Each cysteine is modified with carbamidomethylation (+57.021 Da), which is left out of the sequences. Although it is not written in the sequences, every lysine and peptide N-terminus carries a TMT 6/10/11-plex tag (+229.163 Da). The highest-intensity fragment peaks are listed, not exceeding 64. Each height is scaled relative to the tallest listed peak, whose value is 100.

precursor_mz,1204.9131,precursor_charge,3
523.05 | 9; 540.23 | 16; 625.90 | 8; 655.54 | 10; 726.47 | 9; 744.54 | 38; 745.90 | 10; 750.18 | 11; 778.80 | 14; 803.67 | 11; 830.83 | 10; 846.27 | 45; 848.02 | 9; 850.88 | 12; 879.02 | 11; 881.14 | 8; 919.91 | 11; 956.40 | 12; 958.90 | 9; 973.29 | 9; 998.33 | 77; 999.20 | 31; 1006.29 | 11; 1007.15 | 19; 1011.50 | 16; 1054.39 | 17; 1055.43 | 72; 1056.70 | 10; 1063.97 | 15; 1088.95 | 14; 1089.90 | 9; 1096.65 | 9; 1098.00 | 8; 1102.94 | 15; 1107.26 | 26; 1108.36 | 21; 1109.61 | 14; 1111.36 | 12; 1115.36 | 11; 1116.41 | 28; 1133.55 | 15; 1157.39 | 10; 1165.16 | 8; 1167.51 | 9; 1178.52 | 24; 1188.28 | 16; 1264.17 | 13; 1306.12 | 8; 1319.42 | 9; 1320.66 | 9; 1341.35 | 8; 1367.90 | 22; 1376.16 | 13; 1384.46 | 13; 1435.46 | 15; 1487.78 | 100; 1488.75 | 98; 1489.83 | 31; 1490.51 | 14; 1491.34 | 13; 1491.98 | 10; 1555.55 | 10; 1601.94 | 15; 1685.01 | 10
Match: YFPIMEGVCNDIDQTIPAWDTAPLCLGMR
Confidence in the match: probable
Mods: only the fixed ones | Monoisotopic mass: 3611.7124 Da | Bonds covered: 9 of 28 | Protein: 3-beta hydroxysteroid dehydrogenase (PAPYR_2135, A0ABQ8UQW1) | Location: 266-294 | Neutral mass: 3611.717 Da
Ion assignments:
1487.78,y13
998.33,b15-H2O^2+
846.27,y7
744.54,y13^2+
1116.41,y10-NH3
1007.15,b15^2+
540.23,b2
1133.55,y10
1063.97,b16^2+
1384.46,b22^2+
956.40,b14^2+
1555.55,b11
1319.42,y11
973.29,y17^2+

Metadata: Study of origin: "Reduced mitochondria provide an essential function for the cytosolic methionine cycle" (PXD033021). The sample originates from Paratrimastix pyriformis. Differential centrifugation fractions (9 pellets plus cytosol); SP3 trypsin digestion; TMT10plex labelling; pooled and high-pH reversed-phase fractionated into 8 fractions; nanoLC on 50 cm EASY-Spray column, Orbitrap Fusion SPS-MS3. Sample conditions: material: cells; tmt channels: differential centrifugation subcellular fractions (LOPIT). Protease used: trypsin. Which instrument and fragmentation? Orbitrap Fusion and CID. MS2 resolution: low (0.5 m/z tolerance).